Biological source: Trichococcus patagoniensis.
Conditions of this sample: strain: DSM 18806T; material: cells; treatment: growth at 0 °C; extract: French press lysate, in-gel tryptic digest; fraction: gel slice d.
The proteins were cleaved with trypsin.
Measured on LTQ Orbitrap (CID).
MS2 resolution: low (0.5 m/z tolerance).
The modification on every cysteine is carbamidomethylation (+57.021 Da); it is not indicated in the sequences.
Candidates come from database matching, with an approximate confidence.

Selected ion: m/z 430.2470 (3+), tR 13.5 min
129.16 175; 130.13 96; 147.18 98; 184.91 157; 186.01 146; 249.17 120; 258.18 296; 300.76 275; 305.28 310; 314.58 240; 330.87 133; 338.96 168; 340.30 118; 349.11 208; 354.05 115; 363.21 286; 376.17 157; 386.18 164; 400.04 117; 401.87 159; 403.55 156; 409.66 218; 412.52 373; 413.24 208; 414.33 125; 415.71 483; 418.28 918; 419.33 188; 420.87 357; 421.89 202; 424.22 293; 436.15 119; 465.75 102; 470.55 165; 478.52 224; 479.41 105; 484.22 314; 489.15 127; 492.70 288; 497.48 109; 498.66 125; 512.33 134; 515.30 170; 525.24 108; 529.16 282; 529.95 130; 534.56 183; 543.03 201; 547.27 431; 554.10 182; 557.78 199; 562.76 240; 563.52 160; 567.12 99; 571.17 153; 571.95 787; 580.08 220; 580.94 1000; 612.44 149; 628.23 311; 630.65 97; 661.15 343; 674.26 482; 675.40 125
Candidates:
  TRKELNELTGK | 0.99
Modified residues: none
Theoretical neutral mass: 1287.7147 Da
Precursor error: +3.5 ppm
Matched intensity: 30%
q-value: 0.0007
Source protein: Small ribosomal subunit protein uS3 (rpsC, A0A2T5IP89)
Precursor neutral mass: 1287.719 Da
Peak labels: 418.28 is y4 | 571.95 is b10^2 | 547.27 is y5 | 661.15 is y6 | 628.23 is b5 | 305.28 is y3 | 258.18 is b2 or b4^2 | 492.70 is b8^2 | 419.33 is y4 iso1 | 515.30 is b4 | 386.18 is b3 | 436.15 is b7^2 | 147.18 is y1